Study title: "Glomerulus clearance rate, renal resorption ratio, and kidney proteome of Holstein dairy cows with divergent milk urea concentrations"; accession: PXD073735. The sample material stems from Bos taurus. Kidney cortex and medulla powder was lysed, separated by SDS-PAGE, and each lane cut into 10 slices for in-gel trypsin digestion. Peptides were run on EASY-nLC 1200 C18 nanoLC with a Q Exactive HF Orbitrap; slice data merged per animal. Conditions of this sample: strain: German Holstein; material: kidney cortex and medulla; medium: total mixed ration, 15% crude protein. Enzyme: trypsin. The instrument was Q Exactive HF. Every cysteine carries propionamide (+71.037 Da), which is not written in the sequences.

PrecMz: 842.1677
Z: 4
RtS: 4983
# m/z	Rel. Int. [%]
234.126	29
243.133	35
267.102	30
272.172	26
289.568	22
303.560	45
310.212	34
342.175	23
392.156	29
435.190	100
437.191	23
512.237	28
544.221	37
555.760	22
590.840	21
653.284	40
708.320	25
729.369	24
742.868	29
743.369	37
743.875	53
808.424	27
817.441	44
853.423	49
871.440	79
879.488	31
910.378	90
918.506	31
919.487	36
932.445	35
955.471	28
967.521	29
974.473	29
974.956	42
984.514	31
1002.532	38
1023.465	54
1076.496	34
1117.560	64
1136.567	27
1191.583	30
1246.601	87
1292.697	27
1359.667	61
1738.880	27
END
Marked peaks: y6 (817.441); y8 +GQ (1002.532); y9 +D (1117.560); y10 +E (1246.601); y11 +I (1359.667); y20 2+ (1191.583); b8 (871.440); b9 +L (984.514); b3-H2O (310.212); b8-H2O (853.423); int(PPEDVD) (653.284)
Putative peptide: LTIIGEEDLPPEDVDQELIEDGQWEEILK
Confidence: 0.90
Modified residues: none
Precursor error: -1.0 ppm
Neutral mass: 3364.642 Da
Order taken from the database: L1-D8, P10-L18, G22-Q23, W24-K29